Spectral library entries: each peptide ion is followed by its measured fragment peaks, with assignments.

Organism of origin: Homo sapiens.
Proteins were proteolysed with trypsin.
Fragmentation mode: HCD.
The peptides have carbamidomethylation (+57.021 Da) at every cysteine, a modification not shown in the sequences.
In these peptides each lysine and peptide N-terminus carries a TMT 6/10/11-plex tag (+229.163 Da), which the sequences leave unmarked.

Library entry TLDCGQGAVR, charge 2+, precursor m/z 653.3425
	112.087 | 8 [immonium R-NH3]
	113.071 | 3
	115.087 | 5
	116.071 | 7
	136.076 | 7
	157.108 | 3 [y1-H2O]
	158.092 | 10 [y1-NH3]
	173.150 | 3
	175.119 | 100 [y1]
	175.156 | 4
	186.087 | 2
	188.160 | 4
	213.087 | 5
	230.113 | 3
	230.170 | 32 [tag ion]
	257.161 | 3 [y2-NH3]
	273.120 | 4
	274.187 | 4 [y2]
	287.192 | 2
	303.223 | 4 [a1]
	315.259 | 5
	327.166 | 4
	331.218 | 7 [b1]
	333.216 | 2
	343.189 | 2
	343.254 | 5
	361.211 | 3
	365.226 | 4
	370.172 | 10
	379.224 | 8
	387.199 | 5
	444.302 | 2 [b2]
	446.758 | 4
	457.334 | 5
	460.756 | 3
	481.735 | 4
	482.328 | 3
	499.355 | 3
	530.804 | 2
	533.237 | 2
	550.262 | 15
	559.329 | 11 [b3]
	566.796 | 14
	575.283 | 3
	575.800 | 8
	587.328 | 2 [y6]
	611.371 | 6
	617.338 | 4
	623.835 | 15
	628.400 | 3
	631.829 | 3
	632.840 | 10
	636.333 | 5
	636.826 | 2
	644.845 | 16
	645.338 | 57
	679.305 | 5
	689.348 | 3
	690.352 | 4
	712.419 | 6
	719.364 | 3 [b4]
	720.362 | 4
	729.446 | 7
	740.414 | 19
	747.357 | 13 [y7]
	748.360 | 18
	757.441 | 11
	776.381 | 6 [b5]
	790.337 | 4
	808.346 | 5
	862.379 | 2 [y8]
	863.385 | 5
	875.483 | 6
	876.444 | 2
	892.511 | 5
	903.479 | 12
	905.444 | 3
	920.504 | 6
	946.477 | 2
	947.421 | 3
	961.463 | 3 [b7]
	962.465 | 7
	975.458 | 6
	976.466 | 8
	1005.506 | 3
	1032.498 | 3 [b8]
	1033.499 | 8
	1034.590 | 2
	1060.607 | 10
	1077.517 | 8
	1089.535 | 4
	1107.548 | 2
	1114.524 | 3
	1115.554 | 10
	1131.539 | 8
	1132.577 | 38
	1133.550 | 7
	1134.548 | 9
	1148.554 | 11
	1149.555 | 32
Probability correct: 99%

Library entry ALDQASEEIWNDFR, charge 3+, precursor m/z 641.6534
	115.087 | 3
	120.081 | 22 [immonium F]
	132.081 | 4
	133.043 | 9
	133.061 | 2
	136.076 | 11
	141.066 | 2 [internal-AS-H2O]
	141.102 | 4
	154.050 | 2
	158.092 | 5 [y1-NH3]
	159.077 | 3 [internal-AS]
	159.092 | 55 [immonium W]
	166.087 | 3
	170.060 | 5
	171.077 | 4
	175.119 | 23 [y1]
	187.087 | 3
	189.087 | 7 [internal-SE-CO]
	190.097 | 5
	197.128 | 3
	199.071 | 9 [internal-SE-H2O]
	215.139 | 5
	217.082 | 15 [internal-SE]
	227.913 | 3
	230.077 | 4 [internal-ND]
	230.128 | 2
	230.170 | 34 [tag ion]
	231.098 | 3 [internal-EE-CO]
	235.107 | 2
	237.123 | 3
	241.082 | 6 [internal-EE-H2O]
	244.093 | 3 [internal-DQ]
	252.098 | 2
	259.093 | 4 [internal-EE]
	263.139 | 3
	265.163 | 3
	270.108 | 3
	273.212 | 6 [a1]
	273.676 | 2
	284.103 | 3
	300.171 | 3 [internal-IW]
	301.208 | 17 [b1]
	301.243 | 13
	305.161 | 9 [y2-NH3]
	322.187 | 82 [y2]
	329.192 | 6
	329.239 | 14
	333.195 | 2
	346.125 | 7 [internal-SEE]
	360.659 | 3 [y5-NH3²⁺]
	364.711 | 4
	376.276 | 8
	381.703 | 6
	382.103 | 2
	386.297 | 5 [a2]
	390.709 | 4
	399.129 | 5
	399.221 | 5
	400.276 | 3
	408.228 | 2
	414.292 | 24 [b2]
	416.156 | 5 [internal-WND]
	420.187 | 3 [y3-NH3]
	431.319 | 2
	437.214 | 6 [y3]
	476.308 | 4
	477.323 | 4
	478.264 | 2
	494.318 | 4
	529.318 | 100 [b3]
	534.231 | 4 [y4-NH3]
	546.345 | 28
	551.258 | 21 [y4]
	601.350 | 16
	629.384 | 10 [a4]
	657.377 | 59 [b4]
	672.425 | 3
	683.396 | 4
	700.419 | 21 [a5]
	703.284 | 4
	720.311 | 7 [y5-NH3]
	728.415 | 32 [b5]
	737.337 | 51 [y5]
	769.440 | 6
	797.436 | 16 [b6-H2O]
	815.447 | 13 [b6]
	832.455 | 4
	850.421 | 24 [y6]
	860.452 | 11
	916.492 | 3 [a7]
	926.477 | 4 [b7-H2O]
	944.492 | 13 [b7]
	961.454 | 4 [y7-H2O]
	962.445 | 2 [y7-NH3]
	979.465 | 15 [y7]
	1045.534 | 7 [a8]
	1073.532 | 18 [b8]
	1090.497 | 3 [y8-H2O]
	1108.502 | 8 [y8]
	1195.540 | 8 [y9]
Probability correct: 99%

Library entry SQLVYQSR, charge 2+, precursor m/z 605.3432
	110.071 | 6
	112.087 | 16 [immonium R-NH3]
	113.071 | 4
	115.086 | 9
	116.071 | 10
	136.076 | 63 [immonium Y]
	147.113 | 5
	157.108 | 3 [y1-H2O]
	158.092 | 26 [y1-NH3]
	173.150 | 4
	175.119 | 79 [y1]
	175.156 | 5
	181.097 | 13
	186.153 | 6
	188.160 | 8
	189.069 | 5
	198.088 | 3 [internal-QS-H2O]
	199.072 | 2
	202.119 | 3
	214.156 | 2 [internal-QL-CO]
	216.098 | 9 [internal-QS]
	227.114 | 2
	229.168 | 3
	230.170 | 61 [tag ion]
	235.144 | 3
	242.150 | 4 [internal-QL]
	243.135 | 2
	244.166 | 3
	245.124 | 16 [y2-NH3]
	246.156 | 10
	248.181 | 5
	262.086 | 2
	262.151 | 10 [y2]
	269.125 | 4
	275.103 | 2
	279.676 | 3
	287.135 | 5
	289.207 | 12 [a1]
	292.129 | 15 [internal-YQ]
	298.175 | 2
	299.192 | 3
	302.154 | 4
	317.202 | 20 [b1]
	329.183 | 6
	329.212 | 4
	329.238 | 2
	331.162 | 2
	334.230 | 3
	338.148 | 2
	341.220 | 4 [internal-QLV]
	345.198 | 3
	355.172 | 5
	356.156 | 10
	373.185 | 7 [y3-NH3]
	376.276 | 6
	379.163 | 3 [internal-YQS]
	390.209 | 9 [y3]
	391.199 | 2 [internal-VYQ]
	400.221 | 2
	401.219 | 3
	417.267 | 9 [a2]
	427.252 | 4 [b2-H2O]
	445.261 | 56 [b2]
	457.242 | 2
	500.289 | 2
	501.212 | 3
	511.255 | 3
	519.219 | 7
	530.351 | 21 [a3]
	536.246 | 10 [y4-NH3]
	553.273 | 15 [y4]
	558.345 | 95 [b3]
	565.322 | 3
	566.324 | 4
	588.278 | 6
	590.341 | 6
	596.338 | 17 [parent-H2O²⁺]
	596.830 | 6 [parent-NH3²⁺]
	629.421 | 11 [a4]
	635.316 | 3 [y5-NH3]
	640.390 | 3 [b4-NH3]
	652.343 | 15 [y5]
	657.413 | 95 [b4]
	765.424 | 18 [y6]
	792.489 | 6
	793.427 | 4
	820.477 | 33 [b5]
	837.503 | 6
	875.479 | 2 [y7-H2O]
	876.458 | 6 [y7-NH3]
	893.484 | 18 [y7]
	920.549 | 4
	948.535 | 14 [b6]
	962.515 | 2
	980.516 | 31
	1034.541 | 13
	1037.538 | 10
	1051.554 | 19
	1052.553 | 100
	1054.563 | 62
Probability correct: 99%

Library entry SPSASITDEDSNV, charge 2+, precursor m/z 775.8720
	110.071 | 5
	136.076 | 46
	138.055 | 4
	143.082 | 4
	147.113 | 28
	152.071 | 5
	153.066 | 5
	157.061 | 13
	167.082 | 3
	171.077 | 8
	173.092 | 6
	173.129 | 4
	175.072 | 11
	175.119 | 7
	185.056 | 15
	185.092 | 5
	187.144 | 9
	189.087 | 9
	197.129 | 4
	198.076 | 11
	199.072 | 7
	202.082 | 12
	203.067 | 13
	213.087 | 4
	215.103 | 10 [y2-NH3]
	215.139 | 9
	217.082 | 29
	219.113 | 6
	223.108 | 4
	227.067 | 6
	227.915 | 5
	230.150 | 4
	230.170 | 18 [tag ion]
	232.129 | 9 [y2]
	235.075 | 7
	237.123 | 19
	240.098 | 10
	241.082 | 4
	245.077 | 23
	248.161 | 18
	256.129 | 9 [internal-PSA]
	258.109 | 8
	260.197 | 4
	268.093 | 19
	284.161 | 6
	286.103 | 33
	289.208 | 7 [a1]
	298.176 | 4
	300.083 | 5
	304.115 | 4
	314.099 | 3
	317.202 | 31 [b1]
	321.177 | 11
	322.106 | 3
	328.113 | 3 [internal-TDE-H2O]
	329.691 | 4
	330.182 | 4
	342.093 | 4 [internal-DED-H2O]
	343.161 | 3 [internal-PSAS]
	346.125 | 9 [internal-TDE]
	360.103 | 7 [internal-DED]
	361.245 | 13
	376.276 | 4
	377.719 | 6
	428.246 | 7
	429.125 | 4
	437.248 | 12
	443.142 | 4
	461.152 | 6 [internal-TDED]
	462.292 | 13
	472.242 | 4
	501.287 | 15 [b3]
	544.330 | 15 [a4]
	572.325 | 36 [b4]
	575.377 | 4
	631.364 | 14 [a5]
	641.346 | 34 [b5-H2O]
	659.357 | 100 [b5]
	676.425 | 6
	730.376 | 7
	744.445 | 24 [a6]
	754.430 | 10 [b6-H2O]
	763.457 | 6
	772.441 | 42 [b6]
	831.422 | 5
	832.412 | 3
	845.492 | 6 [a7]
	850.488 | 10
	855.479 | 4 [b7-H2O]
	873.488 | 23 [b7]
	914.461 | 4
	932.471 | 4
	970.506 | 3 [b8-H2O]
	988.513 | 33 [b8]
	1020.557 | 15
	1061.513 | 4
	1084.560 | 4
	1117.557 | 5 [b9]
	1191.563 | 3
	1232.588 | 13 [b10]
Probability correct: 99%

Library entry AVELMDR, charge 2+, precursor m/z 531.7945
	110.071 | 4
	112.087 | 12 [immonium R-NH3]
	113.071 | 14
	115.087 | 5
	116.034 | 3
	116.071 | 12
	119.049 | 4
	120.081 | 9
	136.076 | 21
	146.060 | 3
	147.113 | 7
	157.109 | 3 [y1-H2O]
	158.056 | 4
	158.092 | 15 [y1-NH3]
	161.074 | 19
	167.082 | 3
	173.129 | 4
	173.150 | 3
	175.119 | 100 [y1]
	176.160 | 3
	185.093 | 5
	185.165 | 3
	186.153 | 7
	187.144 | 3
	188.160 | 11
	201.123 | 6
	215.139 | 4
	229.118 | 5
	230.170 | 93 [tag ion]
	243.135 | 4
	245.181 | 5
	248.181 | 32
	253.165 | 3
	255.109 | 3
	263.191 | 3
	269.124 | 2
	273.120 | 12 [y2-NH3]
	273.212 | 8 [a1]
	274.158 | 11
	287.134 | 3
	290.145 | 3 [y2]
	299.138 | 2
	301.208 | 15 [b1]
	304.161 | 3
	331.218 | 3
	359.213 | 5
	372.280 | 3 [a2]
	376.277 | 6
	400.276 | 10 [b2]
	404.159 | 4 [y3-NH3]
	406.186 | 4
	417.245 | 6
	421.186 | 2 [y3]
	433.297 | 8
	444.219 | 3
	445.263 | 4
	446.246 | 10
	474.293 | 3
	501.322 | 3 [a3]
	516.314 | 10
	529.319 | 27 [b3]
	534.271 | 8 [y4]
	547.292 | 4
	548.327 | 8
	561.271 | 10
	569.250 | 6
	575.289 | 11
	589.300 | 3
	608.321 | 3
	615.406 | 3
	629.394 | 3
	630.399 | 3
	642.403 | 10 [b4]
	643.406 | 21
	644.307 | 3
	644.381 | 3
	658.325 | 4
	661.406 | 4
	662.317 | 6
	664.310 | 3
	676.336 | 6
	716.430 | 7
	717.430 | 8
	732.308 | 5
	733.355 | 6
	749.403 | 4
	759.372 | 3
	762.376 | 3 [y6]
	762.452 | 8
	763.384 | 7
	774.446 | 6
	817.475 | 3
	818.480 | 4
	834.423 | 10
	888.431 | 7
	889.473 | 15
	891.434 | 5
	905.457 | 24
	906.455 | 34
	908.467 | 19
Probability correct: 99%